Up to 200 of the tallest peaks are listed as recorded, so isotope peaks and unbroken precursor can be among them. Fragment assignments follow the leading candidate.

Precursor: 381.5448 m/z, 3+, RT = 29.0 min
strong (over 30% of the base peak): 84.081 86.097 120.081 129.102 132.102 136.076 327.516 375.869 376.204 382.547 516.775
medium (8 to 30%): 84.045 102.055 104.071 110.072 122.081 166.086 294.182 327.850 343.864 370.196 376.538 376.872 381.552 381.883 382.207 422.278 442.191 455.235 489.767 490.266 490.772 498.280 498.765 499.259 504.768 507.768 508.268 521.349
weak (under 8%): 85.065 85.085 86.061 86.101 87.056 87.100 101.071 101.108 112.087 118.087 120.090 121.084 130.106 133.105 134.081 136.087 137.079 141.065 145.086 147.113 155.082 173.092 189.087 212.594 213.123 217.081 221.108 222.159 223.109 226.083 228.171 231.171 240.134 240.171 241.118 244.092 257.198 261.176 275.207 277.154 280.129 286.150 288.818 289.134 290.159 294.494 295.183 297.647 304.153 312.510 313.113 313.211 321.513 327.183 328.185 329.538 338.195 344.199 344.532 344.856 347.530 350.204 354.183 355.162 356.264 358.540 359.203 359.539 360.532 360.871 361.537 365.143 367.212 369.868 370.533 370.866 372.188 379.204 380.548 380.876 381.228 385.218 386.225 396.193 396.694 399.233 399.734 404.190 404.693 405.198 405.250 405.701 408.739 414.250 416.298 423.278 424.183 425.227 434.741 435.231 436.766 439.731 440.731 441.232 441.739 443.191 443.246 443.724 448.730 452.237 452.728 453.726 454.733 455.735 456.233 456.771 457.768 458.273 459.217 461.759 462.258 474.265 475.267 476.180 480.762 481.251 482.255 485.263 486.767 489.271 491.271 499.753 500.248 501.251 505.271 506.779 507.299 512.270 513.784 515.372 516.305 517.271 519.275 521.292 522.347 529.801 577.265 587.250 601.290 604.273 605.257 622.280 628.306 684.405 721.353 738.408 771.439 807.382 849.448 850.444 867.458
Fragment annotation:
| m/z | ion |
|---|---|
| 166.086 | y1 +F |
| 294.182 | y2 +K |
| 422.278 | y3 +K |
| 521.349 | y4 +V |
| 261.176 | y4^2 |
| 684.405 | y5 +Y |
| 771.439 | y6 +S |
| 443.246 | y7^2 +N |
| 507.768 | y8^2 +E |
| 372.188 | b3 +KEN |
| 459.217 | b4 +S |
| 622.280 | b5 +Y |
| 721.353 | b6 +V |
| 849.448 | b7 +K |
| 425.227 | b7^2 |
| 489.271 | b8^2 +K |
| 277.154 | y2-17 |
| 405.250 | y3-17 |
| 867.458 | y7-18 |
| 498.765 | y8-18^2 |
| 499.259 | y8-17^2 |
| 240.134 | b2-18 |
| 241.118 | b2-17 |
| 354.183 | b3-18 |
| 355.162 | b3-17 |
| 442.191 | b4-17 |
| 221.108 | b4-18^2 |
| 604.273 | b5-18 |
| 605.257 | b5-17 |
| 480.762 | b8-17^2 |
| 101.108 | a1 |
| 375.869 | p-17^3 |
| 356.264 | VKK internal |
| 365.143 | NSY internal |
| 84.045 | E-18 immonium |
| 84.081 | K-17 immonium |
| 87.056 | N immonium |
| 102.055 | E immonium |
| 120.081 | F immonium |
| 136.076 | Y immonium |
| 85.085 | K-17 immonium iso1 |
| 121.084 | F immonium iso1 |
| 137.079 | Y immonium iso1 |
| 295.183 | y2 iso1 |
| 376.204 | p-17^3 iso1 |
| 376.538 | p-17^3 iso2 |
| 376.872 | p-17^3 iso3 |
| 423.278 | y3 iso1 |
| 443.191 | b4-17 iso1 |
| 508.268 | y8^2 iso1 |
| 522.347 | y4 iso1 |
Possible identities:
* KENSYVKKF, 99%
Formula: C53H83N13O15 | Share of listed intensity explained: 41% | Cleavages seen: 8 of 8 | Observed mass: 1141.613 Da | Order not shown by the fragments: none
Another precursor seems to contribute: REVDQVKRL, 3+, precursor 381.56. Ions: y1 132.102, b2 286.150, b3 385.218, y3 416.298, b4 500.248, b5 628.306

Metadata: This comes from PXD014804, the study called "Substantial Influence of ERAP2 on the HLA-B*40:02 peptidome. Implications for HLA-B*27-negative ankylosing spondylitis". Source species: Homo sapiens. The study asks how the aminopeptidase ERAP2 shapes the peptide repertoire presented by HLA-B*40:02, an MHC class I allele linked to ankylosing spondylitis. HLA-B*40:02-bound peptides from wild-type and CRISPR ERAP2-knockout C1R-B*40:02 transfectant cells were compared by label-free quantitative LC-MS/MS, with three independent preparations per cell line. Sample conditions: strain: HMy2.C1R transfected with HLA-B*40:02; material: B lymphoblastoid cells; extract: HLA class I-bound peptides (W6/32 immunoaffinity, acid elution). Digestion: none; peptides measured without protease treatment. Acquisition: HCD on Q Exactive.